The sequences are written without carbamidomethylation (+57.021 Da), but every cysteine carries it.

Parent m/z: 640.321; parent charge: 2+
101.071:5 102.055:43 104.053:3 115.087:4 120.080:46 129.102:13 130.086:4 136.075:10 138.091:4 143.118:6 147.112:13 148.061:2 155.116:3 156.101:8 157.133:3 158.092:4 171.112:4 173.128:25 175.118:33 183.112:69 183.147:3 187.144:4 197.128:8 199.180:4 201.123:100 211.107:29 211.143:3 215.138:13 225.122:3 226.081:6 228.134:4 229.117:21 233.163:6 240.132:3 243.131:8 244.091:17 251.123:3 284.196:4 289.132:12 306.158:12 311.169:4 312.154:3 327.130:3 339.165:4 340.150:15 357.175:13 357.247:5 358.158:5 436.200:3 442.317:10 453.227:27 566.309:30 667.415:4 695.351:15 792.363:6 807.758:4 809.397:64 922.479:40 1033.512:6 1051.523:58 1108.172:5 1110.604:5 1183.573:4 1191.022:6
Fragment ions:
102.06 → a1
104.05 → imm(M)
120.08 → imm(F)
158.09 → y1-NH3
175.12 → y1
201.12 → a2
211.11 → b2-H2O
215.14 → internal EL-CO
225.12 → internal EL-H2O
226.08 → internal NE-H2O
228.13 → internal LN
229.12 → b2
243.13 → internal EL
244.09 → internal NE
289.13 → y2-NH3
306.16 → y2
339.17 → internal ELN-H2O
340.15 → b3-H2O
357.18 → internal ELN
358.16 → b3
436.20 → y3-NH3
453.23 → y3
566.31 → y4
695.35 → y5
792.36 → y6-NH3
809.40 → y6
922.48 → y7
1033.51 → y8-H2O
1051.52 → y8
Likeliest peptide: EVELNELFMR (confidence 0.99)
Modified residues: none
Elemental formula: C56H90N14O18S
Theoretical neutral mass: 1278.6278 Da
Bond coverage: 8 of 9
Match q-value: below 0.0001
Neutral mass: 1278.627 Da

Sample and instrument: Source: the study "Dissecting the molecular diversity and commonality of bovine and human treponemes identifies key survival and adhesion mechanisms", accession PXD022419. Conditions of this sample: material: cell pellet. Digestion enzyme: trypsin. Instrument: Q Exactive.